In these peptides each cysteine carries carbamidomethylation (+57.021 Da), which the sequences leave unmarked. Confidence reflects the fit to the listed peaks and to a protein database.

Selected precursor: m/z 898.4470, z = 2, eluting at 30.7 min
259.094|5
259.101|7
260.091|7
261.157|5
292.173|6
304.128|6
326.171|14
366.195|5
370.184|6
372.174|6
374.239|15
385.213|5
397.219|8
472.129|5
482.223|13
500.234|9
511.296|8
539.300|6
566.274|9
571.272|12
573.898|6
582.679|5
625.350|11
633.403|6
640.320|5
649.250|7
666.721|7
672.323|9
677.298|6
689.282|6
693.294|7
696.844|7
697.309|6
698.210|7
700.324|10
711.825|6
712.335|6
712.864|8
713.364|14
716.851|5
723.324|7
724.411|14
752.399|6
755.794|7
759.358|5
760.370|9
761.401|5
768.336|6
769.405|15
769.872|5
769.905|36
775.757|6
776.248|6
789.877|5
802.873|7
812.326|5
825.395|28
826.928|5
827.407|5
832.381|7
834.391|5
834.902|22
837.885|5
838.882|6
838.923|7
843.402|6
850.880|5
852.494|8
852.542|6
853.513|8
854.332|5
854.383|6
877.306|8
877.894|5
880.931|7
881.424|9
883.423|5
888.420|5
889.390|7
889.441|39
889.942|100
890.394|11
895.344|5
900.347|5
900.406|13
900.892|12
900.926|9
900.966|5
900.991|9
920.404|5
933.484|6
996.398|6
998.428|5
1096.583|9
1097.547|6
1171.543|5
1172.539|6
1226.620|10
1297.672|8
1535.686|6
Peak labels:
261.157	y2
374.239	y3
511.296	y4
625.350	y5
724.411	y6
852.494	y7
1096.583	y9
712.864	y12(2+)
769.405	y13(2+)
259.094	b2
372.174	b3
500.234	b4
571.272	b5
700.324	b6
1171.543	b10
711.825	b12(2+)
825.395	b14(2+)
640.320	y11-NH3(2+)
482.223	b4-H2O
812.326	b7-NH3
759.358	b13-H2O(2+)
672.323	a6
889.441	precursor-H2O(2+)
889.942	precursor-NH3(2+)
713.364	y12(2+) isotope
1172.539	b10 isotope
Possible sequences:
- EELQAEEDKVNHINK - 50%
- EELQAEEDKVNHLNK - 50%

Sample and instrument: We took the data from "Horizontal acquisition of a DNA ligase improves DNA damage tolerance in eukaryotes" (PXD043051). This one is from Adineta vaga. The sample: material: whole animal soluble protein extract. Protease: trypsin. The instrument used was timsTOF Pro.